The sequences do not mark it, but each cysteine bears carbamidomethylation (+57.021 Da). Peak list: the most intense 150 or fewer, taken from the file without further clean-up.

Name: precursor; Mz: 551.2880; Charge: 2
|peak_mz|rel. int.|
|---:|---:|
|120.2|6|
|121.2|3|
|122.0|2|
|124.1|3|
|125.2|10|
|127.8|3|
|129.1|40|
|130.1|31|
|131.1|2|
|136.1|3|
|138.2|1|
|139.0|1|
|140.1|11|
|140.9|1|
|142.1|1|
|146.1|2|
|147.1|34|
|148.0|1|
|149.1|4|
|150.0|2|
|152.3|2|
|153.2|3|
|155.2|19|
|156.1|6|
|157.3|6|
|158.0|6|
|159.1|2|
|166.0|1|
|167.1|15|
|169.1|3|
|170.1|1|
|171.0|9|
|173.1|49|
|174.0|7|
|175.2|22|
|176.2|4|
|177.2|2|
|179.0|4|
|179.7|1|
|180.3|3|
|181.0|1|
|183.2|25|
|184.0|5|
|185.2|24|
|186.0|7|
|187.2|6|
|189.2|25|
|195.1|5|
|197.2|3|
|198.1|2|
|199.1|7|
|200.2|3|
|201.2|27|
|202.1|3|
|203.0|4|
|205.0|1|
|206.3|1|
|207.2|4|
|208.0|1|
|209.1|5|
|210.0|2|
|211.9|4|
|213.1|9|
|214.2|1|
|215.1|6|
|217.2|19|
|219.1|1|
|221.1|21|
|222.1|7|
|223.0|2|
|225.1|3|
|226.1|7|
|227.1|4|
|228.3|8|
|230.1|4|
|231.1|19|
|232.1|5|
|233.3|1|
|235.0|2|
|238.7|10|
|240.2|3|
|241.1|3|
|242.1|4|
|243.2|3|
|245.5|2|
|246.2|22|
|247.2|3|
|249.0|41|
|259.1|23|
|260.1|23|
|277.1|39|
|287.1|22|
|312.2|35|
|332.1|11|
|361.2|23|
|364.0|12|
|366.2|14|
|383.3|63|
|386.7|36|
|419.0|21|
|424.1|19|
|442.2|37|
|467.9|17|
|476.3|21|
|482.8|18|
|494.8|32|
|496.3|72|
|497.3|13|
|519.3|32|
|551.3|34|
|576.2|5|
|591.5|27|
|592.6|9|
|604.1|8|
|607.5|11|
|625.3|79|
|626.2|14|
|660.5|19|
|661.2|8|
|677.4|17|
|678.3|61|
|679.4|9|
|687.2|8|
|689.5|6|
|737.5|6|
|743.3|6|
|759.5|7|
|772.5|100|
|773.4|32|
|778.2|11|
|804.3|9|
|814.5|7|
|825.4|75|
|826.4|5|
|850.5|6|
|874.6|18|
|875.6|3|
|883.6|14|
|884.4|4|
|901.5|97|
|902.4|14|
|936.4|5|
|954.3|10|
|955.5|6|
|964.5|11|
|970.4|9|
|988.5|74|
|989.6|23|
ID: LSEFELHAR 99%
Molecular formula: C49H76N14O15
Monoisotopic mass: 1100.5615 Da
Matched intensity: 41%
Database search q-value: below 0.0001
Observed mass: 1100.561 Da
Peak identities: 175.2 y1 | 246.2 y2 | 383.3 y3 | 496.3 y4 | 249.0 y4++ | 625.3 y5 | 772.5 y6 | 386.7 y6++ | 901.5 y7 | 988.5 y8 | 494.8 y8++ | 201.2 b2 | 157.3 y1-H2O | 228.3 y2-H2O | 183.2 b2-H2O | 312.2 b3-H2O | 173.1 a2 | 120.2 F immonium | 497.3 y4 iso1 | 626.2 y5 iso1 | 773.4 y6 iso1 | 902.4 y7 iso1 | 989.6 y8 iso1

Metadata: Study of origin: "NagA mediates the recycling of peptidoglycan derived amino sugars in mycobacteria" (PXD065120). The sample comes from Mycolicibacterium smegmatis. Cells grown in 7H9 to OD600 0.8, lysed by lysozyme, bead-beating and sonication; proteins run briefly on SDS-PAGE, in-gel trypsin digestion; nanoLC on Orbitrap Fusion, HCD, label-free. Conditions of this sample: material: whole cells; medium: Middlebrook 7H9; time: mid-exponential phase (OD600 0.8); genotype: nagA deletion mutant. The peptides come from proteins digested with trypsin. Tandem mass spectra were obtained on Orbitrap Fusion. The fragment scans are low resolution (about ±0.5 m/z).